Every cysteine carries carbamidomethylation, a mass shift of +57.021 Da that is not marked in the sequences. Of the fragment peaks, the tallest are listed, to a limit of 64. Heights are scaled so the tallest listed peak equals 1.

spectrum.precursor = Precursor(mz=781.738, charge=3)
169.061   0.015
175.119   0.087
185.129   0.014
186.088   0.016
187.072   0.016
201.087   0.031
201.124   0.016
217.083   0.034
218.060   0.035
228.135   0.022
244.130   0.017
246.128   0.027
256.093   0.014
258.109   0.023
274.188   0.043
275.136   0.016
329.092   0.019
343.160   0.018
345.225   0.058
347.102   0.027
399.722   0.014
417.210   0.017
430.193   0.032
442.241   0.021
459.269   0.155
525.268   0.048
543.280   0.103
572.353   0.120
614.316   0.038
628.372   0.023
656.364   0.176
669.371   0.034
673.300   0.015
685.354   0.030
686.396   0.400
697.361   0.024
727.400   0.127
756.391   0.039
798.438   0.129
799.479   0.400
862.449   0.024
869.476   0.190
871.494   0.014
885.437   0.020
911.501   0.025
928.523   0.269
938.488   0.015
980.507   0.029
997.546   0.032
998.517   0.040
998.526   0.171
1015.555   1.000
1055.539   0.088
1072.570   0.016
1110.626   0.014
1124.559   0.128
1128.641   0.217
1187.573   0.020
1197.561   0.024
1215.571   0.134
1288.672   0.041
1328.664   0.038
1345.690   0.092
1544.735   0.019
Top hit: ADDKLIAAAEGCISELNLNAVR
Assignment confidence: 0.99
Elemental formula: C98H167N29O35S
Share of listed intensity explained: 92%
Protein's organism: Enterobacter cloacae
Order not shown by the fragments: A1-D2, D3-K4
What each peak is:
175.119  y1+
274.188  y2+
345.225  y3+
459.269  y4+
572.353  y5+
686.396  y6+
799.479  y7+
928.523  y8+
1015.555  y9+
1128.641  y10+
1288.672  y11+
1345.690  y12+
187.072  b2+
430.193  b4+
543.280  b5+
656.364  b6+
727.400  b7+
798.438  b8+
399.722  b8++
869.476  b9+
998.517  b10+
1055.539  b11+
1215.571  b12+
1328.664  b13+
1544.735  b15+
442.241  y4-NH3+
669.371  y6-NH3+
911.501  y8-NH3+
997.546  y9-H2O+
998.526  y9-NH3+
1110.626  y10-H2O+
169.061  b2-H2O+
525.268  b5-H2O+
980.507  b10-H2O+
1197.561  b12-H2O+
628.372  a6+
1187.573  a12+
185.129  IA internal
186.088  NA internal
201.087  AE internal
201.124  IS internal
217.083  SE internal
218.060  GC internal
228.135  LN internal
244.130  DK internal
258.109  AEG internal
329.092  EGC-H2O internal
343.160  AAAE internal
347.102  EGC internal

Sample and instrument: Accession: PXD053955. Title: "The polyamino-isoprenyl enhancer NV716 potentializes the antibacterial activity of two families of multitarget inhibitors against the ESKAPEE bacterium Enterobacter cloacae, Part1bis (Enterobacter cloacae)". The sample was obtained from Enterobacter cloacae. Sample conditions: strain: ATCC 23355; material: cell lysate; extract: streptavidin enrichment of click-labelled proteins. Peptides were produced with trypsin as the protease. Mass spectrometer used: Q Exactive Plus. Fragments with a clear isotope pattern were recalculated as singly charged ions.